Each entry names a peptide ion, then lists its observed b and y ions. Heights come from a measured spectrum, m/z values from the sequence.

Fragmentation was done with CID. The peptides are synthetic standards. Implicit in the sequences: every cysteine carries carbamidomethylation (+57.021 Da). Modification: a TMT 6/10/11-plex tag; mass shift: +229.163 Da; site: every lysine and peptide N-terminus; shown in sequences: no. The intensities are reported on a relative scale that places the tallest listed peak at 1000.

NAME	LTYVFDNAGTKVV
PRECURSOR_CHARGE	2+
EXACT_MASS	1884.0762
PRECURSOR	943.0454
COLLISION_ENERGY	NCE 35
#mz	I(rel)	ion
343.2543	140	b1
444.3019	180	b2
516.7980	20	y8++
574.4125	80	y3
590.3322	20	y9++
607.3653	370	b3
675.4603	70	y4
706.4337	450	b4
721.3981	10	y11++
732.4817	210	y5
771.9219	20	y12++
803.5188	160	y6
834.9717	1000	b11++
853.5021	220	b5
884.5059	590	b12++
917.5618	820	y7
968.5291	780	b6
1032.5887	220	y8
1082.5720	140	b7
1153.6091	130	b8
1179.6571	510	y9
1210.6306	60	b9
1278.7255	230	y10
1311.6782	50	b10
1441.7888	140	y11
1542.8365	220	y12

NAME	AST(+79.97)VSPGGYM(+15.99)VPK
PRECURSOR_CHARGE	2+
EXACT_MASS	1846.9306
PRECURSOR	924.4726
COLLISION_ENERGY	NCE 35
#mz	I(rel)	ion
301.2073	60	b1
376.2757	170	y1
388.2393	50	b2
470.2622	30	y6++
473.3285	870	y2
547.2993	20	y8++
569.2534	80	b3
572.3969	180	y3
590.8153	30	y9++
640.3495	50	y10++
668.3218	60	b4
719.4323	140	y4
730.8565	20	y11++
755.3538	240	b5
852.4066	270	b6
882.4957	130	y5
909.4280	60	b7
939.5171	60	y6
966.4495	30	b8
996.5386	140	y7
1093.5913	1000	y8
1129.5128	60	b9
1180.6234	590	y9
1276.5482	110	b10
1279.6918	410	y10
1375.6166	290	b11
1472.6694	30	b12
1547.7378	10	y12

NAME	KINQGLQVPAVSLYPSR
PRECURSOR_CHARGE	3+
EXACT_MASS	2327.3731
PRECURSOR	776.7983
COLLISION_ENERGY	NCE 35
#mz	I(rel)	ion
350.7597	20	b2++
359.2037	30	y3
407.7812	20	b3++
471.8105	50	b4++
495.2744	40	y9++
500.3212	210	b5++
522.2671	50	y4
556.8632	190	b6++
587.4281	30	b1
620.8925	950	b7++
635.3511	30	y5
670.4268	840	b8++
700.5121	20	b2
722.3832	120	y6
754.4717	40	b10++
757.9199	10	y14++
804.0059	50	b11++
814.5551	20	b3
821.4516	60	y7
847.5219	20	b12++
892.4887	40	y8
942.6136	20	b4
985.5956	30	b14++
989.5414	1000	y9
999.6351	20	b5
1077.6379	30	b16++
1088.6099	130	y10
1112.7192	50	b6
1216.6685	70	y11
1240.7778	40	b7
1329.7526	10	y12
1339.8462	70	b8
1386.7739	20	y13

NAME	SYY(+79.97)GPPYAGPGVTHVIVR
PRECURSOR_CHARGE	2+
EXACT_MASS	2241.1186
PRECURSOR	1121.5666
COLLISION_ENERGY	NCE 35
#mz	I(rel)	ion
387.2714	60	y3
480.2656	120	b2
486.3398	70	y4
489.2982	10	y9++
623.3987	140	y5
634.8591	20	y12++
683.3855	20	y13++
723.2952	270	b3
724.4464	310	y6
731.9119	60	y14++
760.4226	40	y15++
780.3167	210	b4
823.5148	80	y7
877.3694	60	b5
878.9003	60	b14++
880.5363	50	y8
881.9374	30	y16++
928.4345	50	b15++
963.4691	80	y17++
974.4222	70	b6
977.5891	400	y9
984.9766	180	b16++
1034.6106	1000	y10
1105.6477	400	y11
1137.4856	220	b7
1208.5227	490	b8
1265.5441	270	b9
1268.7109	70	y12
1362.5969	20	b10
1365.7638	130	y13
1419.6184	30	b11
1462.8165	380	y14
1518.6868	140	b12
1519.8380	400	y15
1756.7933	30	b14
1762.8677	50	y16
1855.8618	100	b15
1925.9309	40	y17
1968.9458	80	b16

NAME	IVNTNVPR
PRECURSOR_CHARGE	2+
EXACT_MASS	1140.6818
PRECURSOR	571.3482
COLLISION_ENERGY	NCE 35
#mz	I(rel)	ion
175.1190	100	y1
272.1717	220	y2
343.2543	470	b1
371.2401	60	y3
442.3227	270	b2
485.2831	80	y4
556.3656	240	b3
586.3307	110	y5
657.4133	100	b4
700.3737	380	y6
771.4562	650	b5
799.4421	1000	y7
870.5247	930	b6
967.5774	110	b7

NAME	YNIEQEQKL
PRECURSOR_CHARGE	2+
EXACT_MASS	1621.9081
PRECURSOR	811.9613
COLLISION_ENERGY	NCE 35
#mz	I(rel)	ion
393.2336	220	b1
489.3598	210	y2
507.2765	430	b2
615.8482	20	y8++
617.4184	410	y3
620.3605	270	b3
746.4610	1000	y4
749.4031	560	b4
874.5195	410	y5
877.4617	250	b5
1003.5621	520	y6
1006.5043	480	b6
1116.6462	230	y7
1134.5629	220	b7
1230.6891	410	y8

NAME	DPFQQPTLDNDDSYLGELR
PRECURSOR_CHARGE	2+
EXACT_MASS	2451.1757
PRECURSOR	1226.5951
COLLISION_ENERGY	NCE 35
#mz	I(rel)	ion
345.1971	100	b1
442.2499	20	b2
474.2671	40	y4
587.3511	40	y5
589.3184	90	b3
705.3308	10	y12++
717.3769	320	b4
750.4145	40	y6
837.4465	870	y7
845.4355	630	b5
942.4882	20	b6
952.4734	470	y8
1043.5359	70	b7
1054.5001	200	y18++
1067.5004	70	y9
1156.6200	130	b8
1181.5433	780	y10
1271.6470	600	b9
1296.5702	190	y11
1385.6898	40	b10
1409.6543	70	y12
1500.7168	300	b11
1510.7020	60	y13
1607.7548	1000	y14
1615.7438	510	b12
1702.7758	40	b13
1735.8134	60	y15
1863.8719	20	y16
1865.8391	20	b14
1978.9232	40	b15

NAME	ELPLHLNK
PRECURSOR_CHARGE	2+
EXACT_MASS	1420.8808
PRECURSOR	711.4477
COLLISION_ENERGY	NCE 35
#mz	I(rel)	ion
359.2128	510	b1
370.7345	60	y4++
376.2757	110	y1
410.2499	10	b5++
472.2969	520	b2
475.8029	90	y6++
490.3187	290	y2
523.8134	20	b7++
532.3449	150	y7++
569.3496	60	b3
603.4027	320	y3
682.4337	210	b4
740.4617	260	y4
819.4926	240	b5
853.5457	60	y5
932.5767	160	b6
950.5984	1000	y6
1046.6196	80	b7
1063.6825	190	y7

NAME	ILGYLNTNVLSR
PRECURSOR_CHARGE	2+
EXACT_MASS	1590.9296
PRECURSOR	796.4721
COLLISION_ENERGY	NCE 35
#mz	I(rel)	ion
262.1510	20	y2
343.2543	460	b1
375.2350	30	y3
456.3383	370	b2
474.3035	40	y4
513.3598	210	b3
588.3464	50	y5
676.4232	370	b4
689.3940	100	y6
789.5072	170	b5
803.4370	140	y7
903.5501	130	b6
916.5211	270	y8
1004.5978	60	b7
1079.5844	240	y9
1118.6407	150	b8
1136.6058	820	y10
1217.7091	170	b9
1249.6899	1000	y11
1330.7932	110	b10
1417.8252	100	b11